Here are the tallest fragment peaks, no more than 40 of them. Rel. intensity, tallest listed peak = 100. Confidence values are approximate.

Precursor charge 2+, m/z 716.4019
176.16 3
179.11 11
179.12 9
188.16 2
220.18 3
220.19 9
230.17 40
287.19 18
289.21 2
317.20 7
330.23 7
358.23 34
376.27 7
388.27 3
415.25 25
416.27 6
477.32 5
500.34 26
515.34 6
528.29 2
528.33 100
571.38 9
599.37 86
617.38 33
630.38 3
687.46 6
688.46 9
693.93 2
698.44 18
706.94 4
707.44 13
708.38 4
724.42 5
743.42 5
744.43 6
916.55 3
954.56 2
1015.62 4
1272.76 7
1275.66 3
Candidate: [TMT6plex]-SYLDANYK[TMT6plex]
Confidence: 0.90
Calculated monoisotopic mass: 1430.7811 Da | Mass error: +5.7 ppm | Cleavages seen: 3 of 7 | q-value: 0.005
Identified fragments: 230.17 cleaved tag | 317.20 b1 | 376.27 y1 | 724.42 y4 | 708.38 b4 | 289.21 a1

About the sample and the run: The material is from Oceanidesulfovibrio marinus. Recorded for this sample: run type: fraction series; strain: CS1; material: cells. The proteins had been digested by trypsin. These are HCD spectra acquired on Q Exactive Plus.